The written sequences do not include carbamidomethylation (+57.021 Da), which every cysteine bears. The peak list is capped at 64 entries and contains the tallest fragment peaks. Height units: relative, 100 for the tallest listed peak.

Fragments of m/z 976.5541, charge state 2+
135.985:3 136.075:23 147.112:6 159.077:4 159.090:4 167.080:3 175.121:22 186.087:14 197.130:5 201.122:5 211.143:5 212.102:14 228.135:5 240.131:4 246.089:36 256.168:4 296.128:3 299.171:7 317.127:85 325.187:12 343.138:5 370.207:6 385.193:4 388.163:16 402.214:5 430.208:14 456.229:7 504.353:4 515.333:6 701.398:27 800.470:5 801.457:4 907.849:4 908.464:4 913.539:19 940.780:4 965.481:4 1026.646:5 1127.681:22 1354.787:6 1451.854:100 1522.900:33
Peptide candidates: {"MNAIAPNLTILVGELVGAR": "99%"}
Modifications: none; Molecular formula: C86H150N24O25S; Error: +0.6 ppm; Share of listed intensity explained: 79%; Organism: Phaeodactylum tricornutum; Order not fixed by the main ion series: M1-N2, N7-L8, G13-E14, L15-A18
Peak annotations: 175.121 y1 +R | 515.333 y5 | 701.398 y7 +GE | 800.470 y8 +V | 913.539 y9 +L | 1026.646 y10 +I | 1127.681 y11 +T | 1354.787 y13 +NL | 1451.854 y14 +P | 1522.900 y15 +A | 246.089 b2 +MN | 317.127 b3 +A | 430.208 b4 +I | 908.464 b9-H2O | 186.087 NA internal | 212.102 PN internal | 228.135 NL internal | 256.168 AIA internal | 299.171 NAI internal | 325.187 PNL internal | 370.207 NAIA internal

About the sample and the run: Sample from Phaeodactylum tricornutum. Conditions of this sample: material: cells. Proteolytic enzyme: trypsin. Data were collected on Q Exactive Plus.